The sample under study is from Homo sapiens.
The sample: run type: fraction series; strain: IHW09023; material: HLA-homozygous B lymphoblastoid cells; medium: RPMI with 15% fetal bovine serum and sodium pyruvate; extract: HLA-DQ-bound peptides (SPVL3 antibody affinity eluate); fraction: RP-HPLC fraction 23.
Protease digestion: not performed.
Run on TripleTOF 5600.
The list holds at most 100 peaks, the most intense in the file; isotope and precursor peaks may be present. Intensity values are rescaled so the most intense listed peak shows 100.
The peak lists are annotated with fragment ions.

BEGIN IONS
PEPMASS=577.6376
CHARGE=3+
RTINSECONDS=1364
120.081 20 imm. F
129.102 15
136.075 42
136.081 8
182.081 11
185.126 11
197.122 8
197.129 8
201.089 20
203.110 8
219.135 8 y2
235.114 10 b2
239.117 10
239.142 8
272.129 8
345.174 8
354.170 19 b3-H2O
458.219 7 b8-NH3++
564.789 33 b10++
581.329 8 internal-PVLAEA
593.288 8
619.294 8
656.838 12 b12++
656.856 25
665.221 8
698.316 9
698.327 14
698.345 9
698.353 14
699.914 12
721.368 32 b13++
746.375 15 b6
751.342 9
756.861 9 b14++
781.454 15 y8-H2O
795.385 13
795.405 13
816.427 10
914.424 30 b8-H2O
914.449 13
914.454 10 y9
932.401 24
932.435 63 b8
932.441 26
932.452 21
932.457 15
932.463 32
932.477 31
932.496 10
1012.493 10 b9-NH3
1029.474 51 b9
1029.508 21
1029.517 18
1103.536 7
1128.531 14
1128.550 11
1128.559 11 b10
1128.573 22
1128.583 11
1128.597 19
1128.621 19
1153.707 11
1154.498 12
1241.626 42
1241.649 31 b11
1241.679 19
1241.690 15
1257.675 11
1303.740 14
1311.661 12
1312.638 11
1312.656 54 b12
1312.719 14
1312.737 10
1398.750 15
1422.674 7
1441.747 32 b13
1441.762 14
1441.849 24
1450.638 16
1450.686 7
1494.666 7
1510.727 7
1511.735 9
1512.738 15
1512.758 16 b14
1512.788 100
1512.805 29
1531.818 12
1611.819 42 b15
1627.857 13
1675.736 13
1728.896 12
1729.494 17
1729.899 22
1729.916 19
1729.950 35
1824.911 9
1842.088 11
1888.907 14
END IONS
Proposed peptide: HPHFLNADPVLAEAVT
Assignment confidence: secure
Bonds covered: 11 of 15
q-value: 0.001
Source protein: Scavenger receptor class B member 1 (SCARB1, Q8WTV0)
Neutral mass: 1729.891 Da
Order not shown by the fragments: H1-P2, H3-N6